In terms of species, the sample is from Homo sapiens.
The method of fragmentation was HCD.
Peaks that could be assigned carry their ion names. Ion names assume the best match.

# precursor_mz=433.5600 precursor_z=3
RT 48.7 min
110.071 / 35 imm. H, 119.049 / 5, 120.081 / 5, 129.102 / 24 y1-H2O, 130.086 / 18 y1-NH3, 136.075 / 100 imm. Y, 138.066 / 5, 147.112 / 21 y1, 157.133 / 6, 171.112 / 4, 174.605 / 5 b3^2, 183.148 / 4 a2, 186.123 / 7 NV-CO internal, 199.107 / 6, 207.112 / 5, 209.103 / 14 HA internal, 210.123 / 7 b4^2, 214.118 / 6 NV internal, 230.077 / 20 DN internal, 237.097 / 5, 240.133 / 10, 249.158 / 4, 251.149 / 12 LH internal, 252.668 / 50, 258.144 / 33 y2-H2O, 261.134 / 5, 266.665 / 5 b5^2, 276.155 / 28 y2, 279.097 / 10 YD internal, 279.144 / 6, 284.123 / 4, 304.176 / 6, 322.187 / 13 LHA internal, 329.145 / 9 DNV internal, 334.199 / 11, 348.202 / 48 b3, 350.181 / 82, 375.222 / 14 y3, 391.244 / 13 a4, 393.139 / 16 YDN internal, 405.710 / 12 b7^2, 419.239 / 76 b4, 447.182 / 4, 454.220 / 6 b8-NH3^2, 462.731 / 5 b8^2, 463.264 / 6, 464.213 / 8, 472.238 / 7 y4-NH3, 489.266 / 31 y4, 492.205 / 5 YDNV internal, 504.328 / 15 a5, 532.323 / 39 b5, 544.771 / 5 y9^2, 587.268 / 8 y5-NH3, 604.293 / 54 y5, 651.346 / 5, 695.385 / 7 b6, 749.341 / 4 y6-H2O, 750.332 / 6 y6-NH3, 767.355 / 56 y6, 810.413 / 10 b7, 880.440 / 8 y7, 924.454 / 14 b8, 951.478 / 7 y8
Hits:
- PLHALYDNVEK (good, 90%)
Elemental formula: C59H91N15O18
Theoretical neutral mass: 1297.6667 Da
Mass error: -6.5 ppm
Intensity explained: 78%
From protein: Asparagine synthetase [glutamine-hydrolyzing] (ASNS, P08243)
Taxon: Homo sapiens
Neutral mass: 1297.658 Da